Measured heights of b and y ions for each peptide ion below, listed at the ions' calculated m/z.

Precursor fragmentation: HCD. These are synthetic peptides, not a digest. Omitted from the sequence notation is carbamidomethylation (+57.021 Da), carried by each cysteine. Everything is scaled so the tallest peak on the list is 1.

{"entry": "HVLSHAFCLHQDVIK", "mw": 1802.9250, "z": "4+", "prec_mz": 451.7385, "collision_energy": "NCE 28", "mz_values": [147.113, 237.135, 260.197, 287.658, 323.177, 401.534, 437.251, 456.568, 476.727, 482.563, 506.766, 515.586, 523.273, 556.296, 580.300, 615.819, 684.348, 723.341, 852.494], "intensity_values": [0.648, 0.160, 0.219, 0.402, 0.152, 0.132, 0.127, 0.068, 0.084, 1.000, 0.091, 0.226, 0.191, 0.175, 0.238, 0.245, 0.101, 0.193, 0.082], "label": ["y1", "b2", "y2", "b5^2", "b6^2", "b10^3", "b4", "y11^3", "b8^2", "b12^3", "y8^2", "b13^3", "y13^3", "y14^3", "y9^2", "y10^2", "y11^2", "b12^2", "y7"]}

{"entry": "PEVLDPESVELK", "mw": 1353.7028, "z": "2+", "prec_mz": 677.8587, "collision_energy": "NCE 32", "mz_values": [147.113, 227.103, 260.197, 326.171, 389.239, 401.221, 439.255, 488.308, 554.282, 575.340, 651.335, 704.383, 780.377, 801.435, 916.462, 1029.546, 1095.520, 1128.615, 1257.657], "intensity_values": [0.136, 1.000, 0.117, 0.518, 0.078, 0.019, 0.056, 0.033, 0.195, 0.088, 0.015, 0.017, 0.018, 0.633, 0.240, 0.198, 0.033, 0.195, 0.079], "label": ["y1", "b2", "y2", "b3", "y3", "y7^2", "b4", "y4", "b5", "y5", "b6", "y6", "b7", "y7", "y8", "y9", "b10", "y10", "y11"]}

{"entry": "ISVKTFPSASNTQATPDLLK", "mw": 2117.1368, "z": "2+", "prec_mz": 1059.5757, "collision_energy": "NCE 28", "mz_values": [201.123, 373.281, 428.287, 529.334, 585.361, 676.403, 686.408, 909.983, 959.518, 986.523, 986.552, 1187.627, 1442.749, 1533.791, 1690.865], "intensity_values": [0.049, 0.054, 0.094, 0.311, 0.309, 0.539, 0.056, 0.271, 0.072, 0.075, 0.075, 0.070, 1.000, 0.173, 0.166], "label": ["b2", "y3", "b4", "b5", "y5", "b6", "y6", "y17^2", "y18^2", "b19^2", "y9", "y11", "y14", "b15", "y16"]}

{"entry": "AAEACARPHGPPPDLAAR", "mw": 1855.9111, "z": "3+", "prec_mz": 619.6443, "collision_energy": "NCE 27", "mz_values": [143.081, 175.119, 272.124, 343.161, 418.735, 430.277, 482.725, 511.235, 559.762, 642.352, 642.357, 677.871, 739.410, 757.886, 793.404, 836.462, 857.926, 964.442, 1021.463], "intensity_values": [0.488, 0.120, 0.232, 0.139, 0.306, 0.163, 0.118, 0.323, 0.102, 0.228, 0.228, 0.250, 0.294, 0.664, 1.000, 0.214, 0.693, 0.120, 0.207], "label": ["b2", "y1", "b3", "b4", "y8^2", "y4", "b9^2", "b10^2", "b11^2", "y12^2", "y6", "y13^2", "y7", "y14^2", "y15^2", "y8", "y16^2", "b9", "b10"]}

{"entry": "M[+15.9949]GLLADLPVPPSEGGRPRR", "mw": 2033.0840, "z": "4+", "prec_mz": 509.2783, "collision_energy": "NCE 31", "mz_values": [175.119, 205.064, 318.148, 337.853, 370.204, 431.232, 502.269, 506.276, 554.802, 604.336, 617.296, 652.863, 709.405, 730.380, 766.918, 915.521], "intensity_values": [0.132, 0.052, 0.128, 0.026, 0.342, 0.030, 0.032, 0.213, 1.000, 0.073, 0.116, 0.421, 0.029, 0.156, 0.021, 0.018], "label": ["y1", "b2", "b3", "y9^3", "y10^3", "b4", "b5", "y9^2", "y10^2", "y11^2", "b6", "y12^2", "y13^2", "b7", "y14^2", "y17^2"]}

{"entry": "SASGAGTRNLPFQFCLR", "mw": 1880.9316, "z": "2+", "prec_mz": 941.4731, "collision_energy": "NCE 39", "mz_values": [159.076, 175.119, 288.203, 303.130, 374.167, 448.234, 506.762, 532.236, 595.302, 644.326, 675.859, 688.337, 723.361, 790.412, 802.380, 818.922, 854.417, 862.438, 870.429, 915.464, 967.482, 1080.566, 1159.585, 1194.609, 1287.644, 1434.712, 1594.743], "intensity_values": [0.370, 0.817, 0.125, 0.047, 0.061, 0.146, 0.045, 0.044, 0.175, 0.044, 0.038, 0.156, 0.132, 0.032, 0.202, 0.029, 0.033, 0.039, 0.127, 0.296, 1.000, 0.267, 0.175, 0.241, 0.128, 0.070, 0.028], "label": ["b2", "y1", "y2", "b4", "b5", "y3", "b11^2", "b7", "y4", "b13^2", "y10^2", "b8", "y5", "y13^2", "b9", "y14^2", "b16^2", "y15^2", "y6", "b10", "y7", "y8", "b12", "y9", "b13", "b14", "b15"]}

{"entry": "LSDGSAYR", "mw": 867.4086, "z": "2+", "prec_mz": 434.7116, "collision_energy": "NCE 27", "mz_values": [175.119, 201.123, 316.150, 334.654, 338.182, 373.172, 378.170, 409.219, 496.251, 553.273, 668.300, 755.332], "intensity_values": [0.042, 0.274, 0.018, 0.003, 0.029, 0.006, 0.007, 0.076, 0.084, 0.448, 0.968, 1.000], "label": ["y1", "b2", "b3", "y6^2", "y2", "b4", "y7^2", "y3", "y4", "y5", "y6", "y7"]}

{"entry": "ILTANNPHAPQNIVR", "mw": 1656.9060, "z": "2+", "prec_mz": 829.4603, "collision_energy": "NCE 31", "mz_values": [175.119, 227.175, 516.291, 573.312, 627.346, 716.376, 726.426, 797.463, 932.495, 934.522, 1031.574, 1145.617, 1259.660], "intensity_values": [0.223, 0.199, 0.219, 0.133, 0.117, 0.284, 1.000, 0.731, 0.179, 0.165, 0.956, 0.152, 0.291], "label": ["y1", "b2", "y9^2", "y10^2", "b6", "y13^2", "y6", "y7", "b9", "y8", "y9", "y10", "y11"]}

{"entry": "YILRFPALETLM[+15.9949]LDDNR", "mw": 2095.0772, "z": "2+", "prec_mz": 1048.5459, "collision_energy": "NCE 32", "mz_values": [175.119, 277.155, 289.162, 390.239, 404.189, 519.216, 546.340, 632.300, 693.408, 702.345, 892.419, 974.582, 993.467, 1103.625, 1122.510, 1204.672, 1235.594, 1317.757, 1403.683, 1550.752, 1692.903, 1807.930], "intensity_values": [0.188, 0.110, 1.000, 0.021, 0.362, 0.044, 0.168, 0.036, 0.083, 0.022, 0.035, 0.062, 0.044, 0.169, 0.027, 0.037, 0.030, 0.074, 0.105, 0.060, 0.078, 0.141], "label": ["y1", "b2", "y2", "b3", "y3", "y4", "b4", "y5", "b5", "y12^2", "y7", "b8", "y8", "b9", "y9", "b10", "y10", "b11", "y12", "y13", "b14", "b15"]}